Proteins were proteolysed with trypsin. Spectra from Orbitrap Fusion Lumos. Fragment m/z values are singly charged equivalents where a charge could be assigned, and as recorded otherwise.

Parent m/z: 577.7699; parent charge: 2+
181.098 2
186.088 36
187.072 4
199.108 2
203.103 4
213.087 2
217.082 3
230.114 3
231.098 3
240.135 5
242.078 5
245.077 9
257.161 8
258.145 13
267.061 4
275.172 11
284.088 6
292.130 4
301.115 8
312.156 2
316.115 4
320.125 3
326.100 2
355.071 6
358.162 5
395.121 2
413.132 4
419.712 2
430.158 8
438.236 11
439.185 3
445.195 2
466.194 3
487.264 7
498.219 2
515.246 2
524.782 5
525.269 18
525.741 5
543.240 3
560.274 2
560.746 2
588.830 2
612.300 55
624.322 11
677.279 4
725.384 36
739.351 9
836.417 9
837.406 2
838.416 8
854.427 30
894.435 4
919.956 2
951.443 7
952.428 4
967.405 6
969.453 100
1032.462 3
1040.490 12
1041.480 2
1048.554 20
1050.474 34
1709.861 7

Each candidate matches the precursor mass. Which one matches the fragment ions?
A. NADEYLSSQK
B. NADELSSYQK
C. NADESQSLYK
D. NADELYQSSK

Option B, NADELSSYQK.

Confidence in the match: high, 99%
Identified fragments: 186.088 is b2, 187.072 is int(AD), 217.082 is int(DE-CO), 245.077 is int(DE), 257.161 is y2-H2O, 258.145 is y2-NH3, 275.172 is y2, 284.088 is b3-NH3, 292.130 is int(YQ), 301.115 is b3, 316.115 is int(ADE), 358.162 is int(DEL), 413.132 is b4-NH3, 430.158 is b4, 438.236 is y3, 445.195 is int(DELS), 466.194 is int(SSYQ), 515.246 is a5, 525.269 is y4, 543.240 is b5, 612.300 is y5, 725.384 is y6, 836.417 is y7-H2O, 837.406 is y7-NH3, 854.427 is y7, 951.443 is y8-H2O, 952.428 is y8-NH3, 969.453 is y8, 1040.490 is y9